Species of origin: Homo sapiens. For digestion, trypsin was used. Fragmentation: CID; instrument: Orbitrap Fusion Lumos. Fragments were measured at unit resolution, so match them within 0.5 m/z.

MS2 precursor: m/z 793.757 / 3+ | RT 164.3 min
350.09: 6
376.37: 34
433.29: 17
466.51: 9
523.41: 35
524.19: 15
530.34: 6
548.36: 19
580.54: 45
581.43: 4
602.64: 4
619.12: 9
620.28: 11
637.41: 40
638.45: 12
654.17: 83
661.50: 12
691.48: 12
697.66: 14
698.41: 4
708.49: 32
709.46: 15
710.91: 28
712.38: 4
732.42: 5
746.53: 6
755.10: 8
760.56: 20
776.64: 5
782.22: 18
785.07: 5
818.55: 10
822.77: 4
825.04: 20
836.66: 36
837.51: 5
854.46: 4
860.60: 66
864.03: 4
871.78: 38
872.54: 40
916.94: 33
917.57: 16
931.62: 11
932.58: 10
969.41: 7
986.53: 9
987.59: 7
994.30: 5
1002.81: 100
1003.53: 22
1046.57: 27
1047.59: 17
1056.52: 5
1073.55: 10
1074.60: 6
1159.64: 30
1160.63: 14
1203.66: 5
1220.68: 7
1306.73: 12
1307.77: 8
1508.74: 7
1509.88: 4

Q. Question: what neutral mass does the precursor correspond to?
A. Multiplying (m/z − 1.00728) by 3 gives a neutral mass of 2378.249 Da.

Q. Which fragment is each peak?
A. {"376.37": "y1", "466.51": "b6²⁺", "523.41": "y2", "580.54": "b8²⁺", "637.41": "y3", "638.45": "y3 13C", "654.17": "b9²⁺", "691.48": "y4-NH3", "697.66": "b10²⁺", "708.49": "y4", "709.46": "y4 13C", "755.10": "b11²⁺", "818.55": "b5", "836.66": "b12²⁺", "871.78": "b13²⁺ or y5", "931.62": "b6", "986.53": "y6", "987.59": "y6 13C", "1002.81": "b15²⁺", "1046.57": "b7", "1047.59": "b7 13C", "1056.52": "y7-NH3", "1073.55": "y7", "1074.60": "y7 13C", "1159.64": "b8", "1160.63": "b8 13C", "1203.66": "y8-NH3", "1220.68": "y8", "1306.73": "b9", "1307.77": "b9 13C", "1508.74": "b11", "1509.88": "b11 13C"}

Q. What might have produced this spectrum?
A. [+229.1629]-VVQDFIDIFSDYANFK[+229.1629]
Conf.: firm, 99%